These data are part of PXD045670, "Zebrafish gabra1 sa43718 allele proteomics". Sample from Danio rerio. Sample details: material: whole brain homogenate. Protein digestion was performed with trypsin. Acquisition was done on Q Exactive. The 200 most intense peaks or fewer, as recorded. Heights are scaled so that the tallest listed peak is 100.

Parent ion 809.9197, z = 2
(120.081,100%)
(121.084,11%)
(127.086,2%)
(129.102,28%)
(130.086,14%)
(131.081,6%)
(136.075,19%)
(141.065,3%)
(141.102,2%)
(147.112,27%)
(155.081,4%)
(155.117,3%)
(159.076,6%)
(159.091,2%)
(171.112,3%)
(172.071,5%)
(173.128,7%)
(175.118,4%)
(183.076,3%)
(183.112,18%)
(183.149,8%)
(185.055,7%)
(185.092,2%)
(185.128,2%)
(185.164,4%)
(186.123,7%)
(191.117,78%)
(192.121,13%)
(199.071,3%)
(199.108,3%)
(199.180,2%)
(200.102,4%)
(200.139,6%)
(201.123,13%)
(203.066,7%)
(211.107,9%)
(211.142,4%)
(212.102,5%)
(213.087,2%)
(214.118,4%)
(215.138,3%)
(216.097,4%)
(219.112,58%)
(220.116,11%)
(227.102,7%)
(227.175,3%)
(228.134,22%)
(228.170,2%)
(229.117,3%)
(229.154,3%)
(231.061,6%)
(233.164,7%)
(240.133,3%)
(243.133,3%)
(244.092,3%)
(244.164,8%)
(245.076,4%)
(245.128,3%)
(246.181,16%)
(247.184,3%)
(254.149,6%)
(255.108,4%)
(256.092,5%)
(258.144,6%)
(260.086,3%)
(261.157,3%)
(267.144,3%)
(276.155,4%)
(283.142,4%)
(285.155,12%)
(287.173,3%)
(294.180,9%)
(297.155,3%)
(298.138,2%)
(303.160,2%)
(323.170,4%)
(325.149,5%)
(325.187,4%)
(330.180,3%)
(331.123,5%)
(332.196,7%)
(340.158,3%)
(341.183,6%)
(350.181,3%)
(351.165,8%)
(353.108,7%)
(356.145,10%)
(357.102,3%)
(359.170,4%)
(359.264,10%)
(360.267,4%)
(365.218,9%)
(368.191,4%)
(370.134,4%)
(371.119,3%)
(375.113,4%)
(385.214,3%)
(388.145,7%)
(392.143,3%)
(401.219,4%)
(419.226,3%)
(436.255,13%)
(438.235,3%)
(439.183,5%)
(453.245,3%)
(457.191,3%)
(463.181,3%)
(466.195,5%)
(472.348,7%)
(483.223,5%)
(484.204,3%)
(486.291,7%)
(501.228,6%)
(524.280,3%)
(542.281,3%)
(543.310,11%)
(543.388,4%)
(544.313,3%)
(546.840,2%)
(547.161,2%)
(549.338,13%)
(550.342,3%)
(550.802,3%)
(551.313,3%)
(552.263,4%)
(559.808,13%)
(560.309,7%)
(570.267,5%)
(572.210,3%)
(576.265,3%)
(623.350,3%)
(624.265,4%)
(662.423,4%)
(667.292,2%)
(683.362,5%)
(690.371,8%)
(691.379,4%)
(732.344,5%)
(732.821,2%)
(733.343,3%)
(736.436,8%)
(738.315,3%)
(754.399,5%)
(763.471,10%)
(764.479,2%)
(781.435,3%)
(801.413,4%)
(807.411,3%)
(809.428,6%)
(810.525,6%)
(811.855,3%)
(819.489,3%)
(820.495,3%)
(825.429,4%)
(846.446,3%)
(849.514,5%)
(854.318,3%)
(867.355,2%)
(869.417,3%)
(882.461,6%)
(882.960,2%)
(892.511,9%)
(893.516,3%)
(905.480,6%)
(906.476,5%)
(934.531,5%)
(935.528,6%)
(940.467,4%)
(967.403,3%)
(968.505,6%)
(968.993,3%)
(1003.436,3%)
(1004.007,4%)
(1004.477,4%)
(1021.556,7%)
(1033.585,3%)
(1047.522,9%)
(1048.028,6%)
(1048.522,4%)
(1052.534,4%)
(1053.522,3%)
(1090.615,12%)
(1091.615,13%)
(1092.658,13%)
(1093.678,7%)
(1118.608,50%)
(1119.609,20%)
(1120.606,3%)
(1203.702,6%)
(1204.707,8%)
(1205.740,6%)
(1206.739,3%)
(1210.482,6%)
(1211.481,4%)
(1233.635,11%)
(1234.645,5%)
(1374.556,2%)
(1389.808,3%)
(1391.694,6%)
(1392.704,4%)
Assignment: LNGTDPEETILAAFK
How sure: firm, 99%
Modified residues: none; Error: -0.1 ppm; Matched intensity: 35%; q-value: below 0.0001; Organism: Danio rerio; Measured neutral mass: 1617.825 Da
Peak annotations:
120.081 Imm-F
121.084 Imm-F M+1
129.102 y1-H2O
130.086 y1-NH3
147.112 y1
200.139 a2
211.107 b2-NH3
228.134 b2
267.144 b3-H2O
285.155 b3
294.180 y2
356.145 int PEE
365.218 y3
368.191 b4-H2O
388.145 int NGTD
419.226 y4-NH3
436.255 y4
457.191 int PEET
483.223 b5-H2O
484.204 b5-NH3
501.228 b5
549.338 y5
550.342 y5 M+1
550.802 y10-H2O^2
559.808 y10^2
560.309 y10^2 M+1
662.423 y6
683.362 int PEETIL
763.471 y7
764.479 y7 M+1
892.511 y8
893.516 y8 M+1
1021.556 y9
1118.608 y10
1119.609 y10 M+1
1120.606 y10 M+2
1233.635 y11
1234.645 y11 M+1
1391.694 y13
1392.704 y13 M+1
Likely co-fragmented peptide: AFLSAGDSDGDGKIGVDEFALLVK (3+), giving b2 219.112, y2 246.181, b3 332.196, y3 359.264, y4 472.348, y5 543.388, y9 1033.585, y10 1090.615, y11 1203.702